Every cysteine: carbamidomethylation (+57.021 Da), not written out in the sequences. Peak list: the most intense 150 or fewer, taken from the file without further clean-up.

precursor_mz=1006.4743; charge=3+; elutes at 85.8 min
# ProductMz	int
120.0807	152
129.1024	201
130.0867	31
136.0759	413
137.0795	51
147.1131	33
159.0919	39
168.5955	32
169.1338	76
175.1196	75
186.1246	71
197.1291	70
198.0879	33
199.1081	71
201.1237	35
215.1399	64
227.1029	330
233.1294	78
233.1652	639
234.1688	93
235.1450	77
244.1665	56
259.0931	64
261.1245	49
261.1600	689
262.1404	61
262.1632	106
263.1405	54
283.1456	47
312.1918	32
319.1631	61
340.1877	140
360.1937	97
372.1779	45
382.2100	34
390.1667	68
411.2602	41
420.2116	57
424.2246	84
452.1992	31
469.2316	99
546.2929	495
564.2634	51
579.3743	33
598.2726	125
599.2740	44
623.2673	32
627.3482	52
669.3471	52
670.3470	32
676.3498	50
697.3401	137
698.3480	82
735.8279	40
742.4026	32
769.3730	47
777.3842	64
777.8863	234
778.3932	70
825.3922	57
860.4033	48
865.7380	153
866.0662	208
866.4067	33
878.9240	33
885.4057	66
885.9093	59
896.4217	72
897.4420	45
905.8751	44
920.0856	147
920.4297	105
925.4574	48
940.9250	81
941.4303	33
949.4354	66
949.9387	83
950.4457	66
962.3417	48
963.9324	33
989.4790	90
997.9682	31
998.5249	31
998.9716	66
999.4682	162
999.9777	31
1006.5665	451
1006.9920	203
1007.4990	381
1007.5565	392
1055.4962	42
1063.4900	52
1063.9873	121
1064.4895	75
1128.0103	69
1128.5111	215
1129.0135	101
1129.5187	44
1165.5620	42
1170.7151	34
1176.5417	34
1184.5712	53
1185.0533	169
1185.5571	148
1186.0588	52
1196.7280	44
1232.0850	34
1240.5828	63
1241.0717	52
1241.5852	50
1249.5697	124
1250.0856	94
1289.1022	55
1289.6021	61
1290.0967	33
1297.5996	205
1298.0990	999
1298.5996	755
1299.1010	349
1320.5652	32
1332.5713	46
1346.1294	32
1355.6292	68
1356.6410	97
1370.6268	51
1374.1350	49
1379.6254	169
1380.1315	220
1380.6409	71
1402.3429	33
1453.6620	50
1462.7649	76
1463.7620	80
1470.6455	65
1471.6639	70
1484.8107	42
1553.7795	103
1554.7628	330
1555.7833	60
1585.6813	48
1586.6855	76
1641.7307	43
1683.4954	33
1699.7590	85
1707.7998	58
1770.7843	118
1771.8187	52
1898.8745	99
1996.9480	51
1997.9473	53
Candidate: IFYPEIEEVQALDDTERGSGGFGSTGKN(deam)
Reliability: near certain, 99%
Elemental formula: C131H197N33O49
Error: +2.4 ppm
Matched intensity: 31%
Bonds covered: 15 of 27
Observed mass: 3016.401 Da
Order not shown by the fragments: I1-F2, P4-E5, A11-L12, T15-F22, G23-S24, K27-N28
Labelled peaks: F immonium at 120.0807, Y immonium at 136.0759, Y immonium M+1 at 137.0795, a2+ at 233.1652, a2+ M+1 at 234.1688, b2+ at 261.1600, y2+ at 262.1404, b2+ M+1 at 262.1632, y3+ at 319.1631, internal PEI at 340.1877, internal EIE at 372.1779, internal YPE at 390.1667, y4+ at 420.2116, b3+ at 424.2246, internal PEIE at 469.2316, y6+ at 564.2634, internal PEIEE at 598.2726, internal PEIEE M+1 at 599.2740, internal PEIEEV at 697.3401, internal PEIEEV M+1 at 698.3480, y15++ at 735.8279, y18++ at 885.4057, y18++ M+1 at 885.9093, y19-NH3++ at 940.9250, y19-NH3++ M+1 at 941.4303, y19++ at 949.4354, y19++ M+1 at 949.9387, y19++ M+2 at 950.4457, y20++ at 998.9716, y21++ at 1063.4900, y21++ M+1 at 1063.9873, y21++ M+2 at 1064.4895, y22++ at 1128.0103, y23++ at 1184.5712, y25-NH3++ at 1289.1022, y25-NH3++ M+1 at 1289.6021, y25-NH3++ M+2 at 1290.0967, y25++ at 1297.5996, y14+ at 1355.6292, y14+ M+1 at 1356.6410, y26-NH3++ at 1370.6268, y15+ at 1470.6455, y16+ at 1585.6813, y16+ M+1 at 1586.6855, y20+ at 1996.9480, y20+ M+1 at 1997.9473

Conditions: The specimen is from Homo sapiens. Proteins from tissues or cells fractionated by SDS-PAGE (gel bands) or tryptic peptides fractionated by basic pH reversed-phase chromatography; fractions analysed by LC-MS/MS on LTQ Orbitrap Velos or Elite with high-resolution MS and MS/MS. The sample: clinical group: histologically normal; time: fetal; material: liver; extract: basic reversed-phase peptide fractionation; method: basic reversed-phase fractionation, LTQ Orbitrap Elite; fraction: 12. Fragmentation used: HCD.